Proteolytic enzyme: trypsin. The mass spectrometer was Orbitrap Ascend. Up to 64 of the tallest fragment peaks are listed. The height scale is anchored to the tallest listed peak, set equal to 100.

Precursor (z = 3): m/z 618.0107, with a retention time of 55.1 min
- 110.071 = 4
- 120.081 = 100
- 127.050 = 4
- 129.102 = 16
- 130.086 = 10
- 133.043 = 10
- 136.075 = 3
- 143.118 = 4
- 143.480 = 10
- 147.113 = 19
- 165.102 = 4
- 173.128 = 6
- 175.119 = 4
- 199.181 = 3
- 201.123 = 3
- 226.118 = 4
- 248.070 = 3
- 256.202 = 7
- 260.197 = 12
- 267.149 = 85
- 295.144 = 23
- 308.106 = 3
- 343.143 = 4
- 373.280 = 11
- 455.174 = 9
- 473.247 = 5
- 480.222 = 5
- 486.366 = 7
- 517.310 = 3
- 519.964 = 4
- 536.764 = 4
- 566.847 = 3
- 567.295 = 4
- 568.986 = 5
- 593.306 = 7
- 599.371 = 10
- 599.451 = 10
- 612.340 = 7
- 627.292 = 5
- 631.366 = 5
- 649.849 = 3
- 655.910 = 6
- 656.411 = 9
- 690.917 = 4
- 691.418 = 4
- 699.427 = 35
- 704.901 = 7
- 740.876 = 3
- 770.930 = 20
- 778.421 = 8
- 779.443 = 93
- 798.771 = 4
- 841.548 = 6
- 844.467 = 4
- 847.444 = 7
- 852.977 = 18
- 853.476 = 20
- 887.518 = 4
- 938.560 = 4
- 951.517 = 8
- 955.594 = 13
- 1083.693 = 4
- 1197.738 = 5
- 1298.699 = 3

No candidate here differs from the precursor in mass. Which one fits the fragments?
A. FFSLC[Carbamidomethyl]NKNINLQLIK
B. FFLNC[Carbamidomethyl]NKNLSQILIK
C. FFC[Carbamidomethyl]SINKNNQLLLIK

Answer: C
Matches (b and y ions) = 11 for A, 7 for B and 17 for C.

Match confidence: high, 99%
Identified fragments: 147.113 -> y1 | 260.197 -> y2 | 373.280 -> y3 | 486.366 -> y4 | 599.451 -> y5 | 841.548 -> y7 | 955.594 -> y8 | 1083.693 -> y9 | 1197.738 -> y10 | 599.371 -> y10++ | 655.910 -> y11++ | 699.427 -> y12++ | 779.443 -> y13++ | 519.964 -> y13+++ | 852.977 -> y14++ | 568.986 -> y14+++ | 295.144 -> b2 | 455.174 -> b3 | 627.292 -> b10++ | 129.102 -> y1-H2O | 130.086 -> y1-NH3 | 938.560 -> y8-NH3 | 690.917 -> y12-NH3++ | 770.930 -> y13-NH3++ | 267.149 -> a2 | 612.340 -> precursor-NH3+++ | 173.128 -> SI-CO internal | 201.123 -> SI internal | 248.070 -> C[Carbamidomethyl]S internal | 308.106 -> FC[Carbamidomethyl] internal | 120.081 -> immonium F | 133.043 -> immonium C(cam) | 656.411 -> y11++ isotope | 691.418 -> y12-NH3++ isotope | 853.476 -> y14++ isotope